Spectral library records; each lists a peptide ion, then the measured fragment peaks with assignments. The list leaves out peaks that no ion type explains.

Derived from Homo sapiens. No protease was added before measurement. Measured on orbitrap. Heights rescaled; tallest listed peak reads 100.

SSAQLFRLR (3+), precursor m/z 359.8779
84.0452 ... 7 "Q-NH3 immonium",
86.0972 ... 19 "L/I immonium",
101.0716 ... 4 "Q immonium",
112.0876 ... 3 "R-NH3 immonium",
120.0811 ... 4 "F immonium",
131.0818 ... 5 "internal SA-CO",
141.0660 ... 1 "internal SA-H2O",
147.0769 ... 17 "a2+",
157.0602 ... 3 "b2-H2O+",
158.0920 ... 2 "y1-NH3+",
159.0762 ... 3 "internal SA",
175.0717 ... 8 "b2+",
175.1196 ... 16 "y1+",
200.1036 ... 6 "internal AQ",
228.0978 ... 1 "b3-H2O+",
288.2024 ... 3 "y2+",
296.1884 ... 3 "y4++",
427.2761 ... 3 "y3-NH3+",
443.7673 ... 1 "y7-NH3++",
574.3466 ... 9 "y4-NH3+",
687.4324 ... 13 "y5-NH3+",
704.4508 ... 10 "y5+",
815.4855 ... 15 "y6-NH3+",
832.5164 ... 26 "y6+",
903.5528 ... 100 "y7+",
972.5769 ... 8 "y8-H2O+",
990.5850 ... 70 "y8+"
Confidence: secure

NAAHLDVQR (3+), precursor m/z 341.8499
72.0814 ... 100 "V immonium",
84.0453 ... 9 "Q-NH3 immonium",
86.0973 ... 22 "L/I immonium",
87.0559 ... 39 "a1+",
88.0399 ... 22 "D immonium",
101.0719 ... 5 "Q immonium",
110.0719 ... 78 "H immonium",
112.0877 ... 8 "R-NH3 immonium",
157.1079 ... 3 "y1-H2O+",
158.0927 ... 19 "a2+",
175.1193 ... 48 "y1+",
181.1086 ... 21 "internal AH-CO",
186.0869 ... 3 "b2+",
201.6269 ... 7 "y3++",
209.1036 ... 51 "internal AH",
223.1552 ... 6 "internal HL-CO",
251.1499 ... 8 "internal HL",
280.1394 ... 7 "internal AAH",
285.1654 ... 11 "y2-H2O+",
286.1513 ... 56 "y2-NH3+",
303.1777 ... 96 "y2+",
322.1863 ... 4 "internal AHL",
366.1780 ... 10 "internal HLD",
402.2488 ... 44 "y3+",
437.2122 ... 2 "internal AHLD",
455.2470 ... 5 "y8++",
500.2505 ... 4 "y4-NH3+",
517.2738 ... 43 "y4+",
612.3506 ... 3 "y5-H2O+",
613.3300 ... 2 "y5-NH3+",
630.3577 ... 76 "y5+",
767.4127 ... 81 "y6+",
838.4537 ... 39 "y7+"
Confidence: secure

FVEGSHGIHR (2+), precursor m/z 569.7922
84.0448 ... 4 "E-H2O immonium",
86.0972 ... 7 "L/I immonium",
102.0553 ... 3 "E immonium",
110.0718 ... 13 "H immonium",
112.0870 ... 2 "R-NH3 immonium",
120.0813 ... 37 "F immonium",
175.1199 ... 22 "y1+",
201.1239 ... 9 "internal VE-CO",
219.1497 ... 56 "a2+",
229.1183 ... 4 "internal VE",
247.1442 ... 18 "b2+",
310.1750 ... 4 "y5++",
312.1792 ... 7 "y2+",
353.6912 ... 1 "y6++",
373.1933 ... 1 "y7-H2O++",
376.1848 ... 1 "b3+",
425.2628 ... 2 "y3+",
482.2849 ... 17 "y4+",
561.2852 ... 2 "precursor-NH3++",
619.3445 ... 11 "y5+",
706.3705 ... 9 "y6+",
763.3976 ... 49 "y7+",
827.4053 ... 2 "b8+",
874.4259 ... 35 "y8-H2O+",
875.4148 ... 3 "y8-NH3+",
892.4408 ... 100 "y8+",
991.5112 ... 23 "y9+"
Confidence: secure

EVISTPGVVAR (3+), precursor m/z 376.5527
84.0456 ... 4 "E-H2O immonium",
86.0971 ... 69 "L/I immonium",
155.0821 ... 12 "internal PG",
158.0927 ... 3 "y1-NH3+",
161.0933 ... 3 "internal ST-CO",
171.0768 ... 5 "internal ST-H2O",
171.1118 ... 2 "internal VA",
173.1159 ... 6 "y3++",
175.1197 ... 25 "y1+",
189.0872 ... 2 "internal ST",
201.1234 ... 23 "a2+",
211.1079 ... 6 "b2-H2O+",
229.1177 ... 14 "b2+",
246.1565 ... 25 "y2+",
254.1499 ... 7 "internal PGV",
324.1925 ... 8 "b3-H2O+",
328.1985 ... 2 "y3-NH3+",
341.2043 ... 3 "y7-H2O++",
345.2248 ... 62 "y3+",
411.2246 ... 4 "b4-H2O+",
444.2935 ... 20 "y4+",
501.3152 ... 74 "y5+",
598.3679 ... 100 "y6+",
786.4500 ... 3 "y8+"
Confidence: secure

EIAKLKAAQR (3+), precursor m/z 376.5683
84.0442 ... 9 "E-H2O immonium",
84.0817 ... 25 "K-NH3 immonium",
86.0974 ... 35 "L/I immonium",
102.0555 ... 8 "a1+",
112.0877 ... 2 "R-NH3 immonium",
115.0870 ... 4 "internal AA-CO",
143.0826 ... 4 "internal AA",
158.0926 ... 2 "y1-NH3+",
175.1194 ... 18 "y1+",
200.1398 ... 22 "internal AK",
215.1396 ... 29 "a2+",
223.1288 ... 2 "y4++",
225.1239 ... 4 "b2-H2O+",
242.1868 ... 8 "internal KL",
278.6648 ... 2 "y5-NH3++",
286.1529 ... 4 "y2-NH3+",
303.1782 ... 14 "y2+",
313.2236 ... 9 "internal IAK",
343.7197 ... 12 "y6++",
370.2796 ... 2 "internal KLK",
374.2160 ... 41 "y3+",
399.2538 ... 2 "y7-NH3++",
424.2575 ... 3 "b4-H2O+",
428.2293 ... 2 "y4-NH3+",
434.7685 ... 2 "y8-NH3++",
441.3169 ... 9 "internal AKLK",
445.2528 ... 81 "y4+",
499.8256 ... 2 "y9++",
537.3422 ... 18 "b5-H2O+",
573.3488 ... 42 "y5+",
686.4313 ... 36 "y6+",
814.5278 ... 26 "y7+",
885.5634 ... 100 "y8+"
Confidence: secure